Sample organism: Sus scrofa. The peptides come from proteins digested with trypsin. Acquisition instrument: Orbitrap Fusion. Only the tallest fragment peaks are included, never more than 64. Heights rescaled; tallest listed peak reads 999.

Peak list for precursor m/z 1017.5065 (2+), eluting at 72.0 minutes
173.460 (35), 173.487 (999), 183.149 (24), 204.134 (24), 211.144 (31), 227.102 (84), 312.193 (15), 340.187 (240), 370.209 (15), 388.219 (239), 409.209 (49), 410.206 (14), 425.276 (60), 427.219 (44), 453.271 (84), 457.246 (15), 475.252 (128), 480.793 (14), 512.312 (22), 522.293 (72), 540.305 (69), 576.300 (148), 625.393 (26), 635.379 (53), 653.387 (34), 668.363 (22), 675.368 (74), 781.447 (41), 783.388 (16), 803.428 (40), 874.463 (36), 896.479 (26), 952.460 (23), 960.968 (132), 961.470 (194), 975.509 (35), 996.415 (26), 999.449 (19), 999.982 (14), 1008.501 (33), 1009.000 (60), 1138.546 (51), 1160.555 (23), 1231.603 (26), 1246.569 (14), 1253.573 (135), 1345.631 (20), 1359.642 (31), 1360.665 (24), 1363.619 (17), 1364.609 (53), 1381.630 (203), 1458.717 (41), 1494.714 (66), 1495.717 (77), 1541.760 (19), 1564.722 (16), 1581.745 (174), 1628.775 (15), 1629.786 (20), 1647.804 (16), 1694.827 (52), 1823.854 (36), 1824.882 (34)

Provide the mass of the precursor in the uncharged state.
The m/z less the proton mass (1.00728), all multiplied by 2, is 2032.998 Da.

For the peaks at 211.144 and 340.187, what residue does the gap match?
That is a gap of 129.043, so it matches glutamate (E) (residue mass 129.043).

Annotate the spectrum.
[(204.134, "y2"), (388.219, "y4"), (475.252, "y5"), (576.300, "y6"), (675.368, "y7"), (803.428, "y8"), (874.463, "y9"), (975.509, "y10"), (1138.546, "y11"), (1253.573, "y12"), (1381.630, "y13"), (1494.714, "y14"), (1581.745, "y15"), (1694.827, "y16"), (960.968, "y18^2"), (211.144, "b2"), (340.187, "b3"), (453.271, "b4"), (540.305, "b5"), (653.387, "b6"), (781.447, "b7"), (896.479, "b8"), (1160.555, "b10"), (1359.642, "b12"), (1458.717, "b13"), (370.209, "y4-18"), (457.246, "y5-18"), (1363.619, "y13-18"), (1364.609, "y13-17"), (1564.722, "y15-17"), (952.460, "y18-17^2"), (522.293, "b5-18"), (635.379, "b6-18"), (1541.760, "b14-18"), (1628.775, "b15-18"), (183.149, "a2"), (312.193, "a3"), (425.276, "a4"), (512.312, "a5"), (625.393, "a6"), (1008.501, "prec-18^2"), (1009.000, "prec-17^2"), (227.102, "internal PE"), (427.219, "internal PEIS"), (668.363, "internal PEISIQ"), (961.470, "y18^2 M+1"), (1495.717, "y14 M+1"), (1629.786, "b15-18 M+1")]

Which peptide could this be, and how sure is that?
IPEISIQDM(diox)TAQVTSPSGK
P(correct): 90%